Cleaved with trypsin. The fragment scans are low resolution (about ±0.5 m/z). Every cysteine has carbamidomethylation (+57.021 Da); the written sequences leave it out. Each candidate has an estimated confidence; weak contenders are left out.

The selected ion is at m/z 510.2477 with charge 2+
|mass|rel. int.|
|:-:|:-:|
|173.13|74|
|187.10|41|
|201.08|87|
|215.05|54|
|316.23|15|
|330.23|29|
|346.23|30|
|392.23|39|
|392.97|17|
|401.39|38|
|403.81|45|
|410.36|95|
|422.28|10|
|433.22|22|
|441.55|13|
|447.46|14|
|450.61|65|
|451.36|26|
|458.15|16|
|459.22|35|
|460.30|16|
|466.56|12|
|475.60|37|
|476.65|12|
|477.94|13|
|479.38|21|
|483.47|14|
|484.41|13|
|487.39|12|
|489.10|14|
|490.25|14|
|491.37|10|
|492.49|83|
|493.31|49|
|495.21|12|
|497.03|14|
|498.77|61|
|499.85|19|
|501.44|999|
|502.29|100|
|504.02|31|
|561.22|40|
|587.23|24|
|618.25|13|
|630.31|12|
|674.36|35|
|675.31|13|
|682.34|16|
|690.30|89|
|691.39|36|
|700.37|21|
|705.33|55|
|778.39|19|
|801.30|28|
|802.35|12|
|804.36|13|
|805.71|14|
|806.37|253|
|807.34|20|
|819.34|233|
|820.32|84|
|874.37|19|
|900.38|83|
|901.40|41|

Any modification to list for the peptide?
Modifications to report: none.

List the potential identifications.
SLEEKSPET
Assignment confidence: confident

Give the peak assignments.
y(4) = 433.22; y(5) +K = 561.22; y(6) +E = 690.30; y(7) +E = 819.34; y(7)++ = 410.36; b(2) +SL = 201.08; b(3) +E = 330.23; b(4) +E = 459.22; b(5) +K = 587.23; b(6) +S = 674.36; b(8) +PE = 900.38; y(7)-H2O = 801.30; a(2) = 173.13; parent-H2O++ = 501.44; b(6) M+1 = 675.31; y(6) M+1 = 691.39; y(7) M+1 = 820.32; b(8) M+1 = 901.40

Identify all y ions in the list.
y4, y5, y6 and y7.

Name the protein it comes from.
NFU1 iron-sulfur cluster scaffold homolog, mitochondrial (A0A8W8L0J4), residues 254 to 262; number of other genes with the same peptide: 1.

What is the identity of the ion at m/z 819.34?
m/z: 819.34 | Ion: y(7) | Description: the last 7 residues (EEKSPET), charge 1+